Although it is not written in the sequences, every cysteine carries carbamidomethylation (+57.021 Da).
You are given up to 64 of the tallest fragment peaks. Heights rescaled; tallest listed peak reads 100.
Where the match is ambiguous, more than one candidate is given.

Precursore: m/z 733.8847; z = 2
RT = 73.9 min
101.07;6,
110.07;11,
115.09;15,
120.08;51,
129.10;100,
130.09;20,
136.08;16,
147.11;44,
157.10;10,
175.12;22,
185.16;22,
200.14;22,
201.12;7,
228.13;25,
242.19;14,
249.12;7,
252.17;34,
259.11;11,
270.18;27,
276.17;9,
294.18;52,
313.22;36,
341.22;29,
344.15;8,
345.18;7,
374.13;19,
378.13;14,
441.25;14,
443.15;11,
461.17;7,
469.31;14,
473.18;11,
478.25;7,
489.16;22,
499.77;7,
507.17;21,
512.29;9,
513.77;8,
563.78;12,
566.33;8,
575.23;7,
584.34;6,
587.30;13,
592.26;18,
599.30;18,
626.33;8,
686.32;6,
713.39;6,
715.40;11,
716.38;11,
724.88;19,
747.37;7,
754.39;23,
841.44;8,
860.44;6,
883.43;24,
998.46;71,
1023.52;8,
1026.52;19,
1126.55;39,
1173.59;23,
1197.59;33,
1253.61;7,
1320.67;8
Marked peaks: 120.08 Imm-F, 129.10 a1, 130.09 y1-NH3, 147.11 y1, 157.10 b1, 200.14 int AK, 242.19 a2, 252.17 b2-H2O, 270.18 b2, 276.17 y2-H2O, 294.18 y2, 313.22 a3, 341.22 b3, 441.25 y3, 469.31 b4, 478.25 b9^2, 512.29 y4, 513.77 b10^2, 563.78 y10^2, 566.33 b5-H2O, 584.34 b5, 587.30 b11^2, 599.30 y11^2, 626.33 y5, 713.39 b6, 724.88 parent-H2O^2, 754.39 y7, 841.44 b8, 883.43 y8, 998.46 y9, 1026.52 b10, 1126.55 y10, 1173.59 b11, 1197.59 y11, 1320.67 b12
Top candidate: (+27.99)-KIAKDEGANAFFK
Probability correct: 0.85
Also possible: none of these (0.15)
Formula: C67H103N17O20 | Calculated mass: 1465.7565 Da | Error: -1.1 ppm | Share of listed intensity explained: 71% | Bond coverage: 11 of 12 | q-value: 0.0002 | Source protein: ADP/ATP translocase 1 (Slc25a4, P48962) | Residues: 260-272 | Order not shown by the fragments: G7-A8

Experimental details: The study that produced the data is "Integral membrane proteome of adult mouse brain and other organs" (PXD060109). Origin (species): Mus musculus. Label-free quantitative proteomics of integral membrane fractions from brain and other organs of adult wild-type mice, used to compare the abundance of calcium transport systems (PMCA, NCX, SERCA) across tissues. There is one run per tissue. Experimental condition: genotype: wild type; material: skeletal muscle; extract: integral membrane fraction (carbonate-extracted); time: adult. Proteins were subjected to digestion with trypsin.